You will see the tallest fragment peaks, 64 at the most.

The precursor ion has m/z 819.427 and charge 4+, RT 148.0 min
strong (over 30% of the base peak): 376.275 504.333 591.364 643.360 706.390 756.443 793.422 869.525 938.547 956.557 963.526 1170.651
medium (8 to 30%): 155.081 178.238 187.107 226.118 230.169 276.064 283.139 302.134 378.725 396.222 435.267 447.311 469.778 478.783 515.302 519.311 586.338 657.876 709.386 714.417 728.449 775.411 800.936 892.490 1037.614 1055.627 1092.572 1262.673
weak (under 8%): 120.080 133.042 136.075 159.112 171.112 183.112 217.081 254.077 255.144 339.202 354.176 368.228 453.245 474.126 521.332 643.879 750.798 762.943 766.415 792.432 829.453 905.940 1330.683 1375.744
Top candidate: [+229.1629]-VGEAGLLSVDC[+57.0215]SEAGPGALGLEAVSDSGAK[+229.1629]
Reliability: 99%
Modified residues: a TMT 6/10/11-plex tag on the N-terminus, carbamidomethylation on C11 and a TMT 6/10/11-plex tag on K30; Molecular formula: C133[13C]8H234N34[15N]2O50S; Backbone bonds with an ion: 21 of 29; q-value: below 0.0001; Precursor neutral mass: 3273.679 Da
Assignments: 133.042 immonium C(cam), 155.081 GP internal, 159.112 SV-CO internal, 171.112 GL internal, 187.107 SV internal, 217.081 SE internal, 226.118 AGP internal, 230.169 tag ion, 276.064 DC[+57.0215] internal, 283.139 AGPG internal, 302.134 SVD internal, 339.202 PGAL internal, 376.275 y1, 396.222 PGALG internal, 447.311 y2, 504.333 y3, 515.302 b3, 586.338 b4, 591.364 y4, 643.360 b5, 706.390 y5, 728.449 a6, 756.443 b6, 775.411 y6-H2O, 793.422 y6, 800.936 y15²⁺, 829.453 y16²⁺, 869.525 b7, 892.490 y7, 938.547 b8-H2O, 956.557 b8, 963.526 y8, 1037.614 b9-H2O, 1055.627 b9, 1092.572 y9, 1170.651 b10, 1262.673 y11, 1330.683 b11

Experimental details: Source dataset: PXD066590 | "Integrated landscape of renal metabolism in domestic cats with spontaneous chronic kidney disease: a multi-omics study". Sample source (organism): Felis catus. Digestion protease: trypsin. Mass spectrometer: Orbitrap Fusion Lumos.